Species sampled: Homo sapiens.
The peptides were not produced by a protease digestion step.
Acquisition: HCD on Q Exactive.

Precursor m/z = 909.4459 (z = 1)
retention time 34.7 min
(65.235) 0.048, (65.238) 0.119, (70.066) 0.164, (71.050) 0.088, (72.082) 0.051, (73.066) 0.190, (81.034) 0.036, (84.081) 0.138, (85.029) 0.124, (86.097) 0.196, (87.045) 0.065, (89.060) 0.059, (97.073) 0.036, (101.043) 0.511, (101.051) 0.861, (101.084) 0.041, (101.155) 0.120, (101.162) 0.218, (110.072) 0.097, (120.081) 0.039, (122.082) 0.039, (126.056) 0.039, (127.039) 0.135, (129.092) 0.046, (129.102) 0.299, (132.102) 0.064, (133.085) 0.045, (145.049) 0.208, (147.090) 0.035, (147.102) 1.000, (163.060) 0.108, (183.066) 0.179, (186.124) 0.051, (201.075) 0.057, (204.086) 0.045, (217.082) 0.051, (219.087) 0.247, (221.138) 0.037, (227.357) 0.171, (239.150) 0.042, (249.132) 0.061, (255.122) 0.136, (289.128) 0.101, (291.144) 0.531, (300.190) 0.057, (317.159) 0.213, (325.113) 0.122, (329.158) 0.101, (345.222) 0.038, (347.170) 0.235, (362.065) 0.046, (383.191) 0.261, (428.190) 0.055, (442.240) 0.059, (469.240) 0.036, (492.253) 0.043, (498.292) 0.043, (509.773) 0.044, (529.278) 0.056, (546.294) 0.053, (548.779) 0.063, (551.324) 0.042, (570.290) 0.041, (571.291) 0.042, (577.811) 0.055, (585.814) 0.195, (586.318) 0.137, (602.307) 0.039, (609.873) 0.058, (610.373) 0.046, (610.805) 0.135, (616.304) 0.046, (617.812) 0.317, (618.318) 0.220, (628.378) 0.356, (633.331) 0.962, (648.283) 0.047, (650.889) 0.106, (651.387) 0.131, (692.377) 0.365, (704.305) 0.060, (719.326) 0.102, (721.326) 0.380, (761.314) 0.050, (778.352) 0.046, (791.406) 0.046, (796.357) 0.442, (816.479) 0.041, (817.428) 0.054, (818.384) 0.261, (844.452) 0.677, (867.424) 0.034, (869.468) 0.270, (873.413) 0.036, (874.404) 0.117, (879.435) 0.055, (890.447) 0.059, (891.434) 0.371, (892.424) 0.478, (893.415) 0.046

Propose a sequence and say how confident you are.
FESSGGRGL
Confidence in the match: 98%

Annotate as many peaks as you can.
86.097 [imm(L/I)] | 120.081 [imm(F)] | 132.102 [y(1)] | 345.222 [y(3)] | 442.240 [y(5)-NH3] | 529.278 [y(6)-NH3] | 546.294 [y(6)] | 616.304 [y(7)-NH3] | 633.331 [y(7)] | 704.305 [b(7)-NH3] | 721.326 [b(7)] | 761.314 [b(8)-NH3] | 778.352 [b(8)] | 891.434 [precursor-H2O] | 892.424 [precursor-NH3]

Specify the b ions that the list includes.
b7 and b8.

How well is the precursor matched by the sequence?
Calc. m/z 909.4425, error +3.8 ppm.

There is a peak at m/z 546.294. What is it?
m/z 546.294 is due to y(6), that is, the last 6 residues (SGGRGL), charge 1+.

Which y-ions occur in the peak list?
y1, y3, y6 and y7.